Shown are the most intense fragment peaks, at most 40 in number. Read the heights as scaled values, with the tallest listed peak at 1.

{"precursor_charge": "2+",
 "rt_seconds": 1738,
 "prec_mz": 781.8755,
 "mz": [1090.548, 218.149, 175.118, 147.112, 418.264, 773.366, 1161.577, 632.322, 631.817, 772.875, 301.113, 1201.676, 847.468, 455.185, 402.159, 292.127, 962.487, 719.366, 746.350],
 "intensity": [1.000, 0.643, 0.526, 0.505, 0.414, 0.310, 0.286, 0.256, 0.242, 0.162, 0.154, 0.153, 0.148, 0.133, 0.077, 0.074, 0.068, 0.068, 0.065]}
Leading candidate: AGGDTAGADKWDSLAK
Probability correct: 99%
PTMs: none; Calculated mass: 1561.7372 Da; Backbone bonds with an ion: 10 of 15; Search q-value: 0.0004; Neutral mass: 1561.736 Da; Residues whose order the peaks leave open: G2-D4, G7-A8, W11-D12, S13-L14
Annotated peaks: {"y1": 147.112, "y2": 218.149, "y4": 418.264, "y6": 719.366, "y7": 847.468, "y8": 962.487, "y10": 1090.548, "y11": 1161.577, "y12++": 631.817, "y15++": 746.350, "b4": 301.113, "b5": 402.159, "b6-H2O": 455.185, "precursor-H2O++": 772.875, "precursor-NH3++": 773.366, "y12++ iso1": 632.322}

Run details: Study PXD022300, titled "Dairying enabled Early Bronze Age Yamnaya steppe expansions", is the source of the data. The sample: organism: Homo sapiens; material: dental calculus (ancient). Peptides were produced with trypsin as the protease. The instrument in this experiment was Q Exactive HF.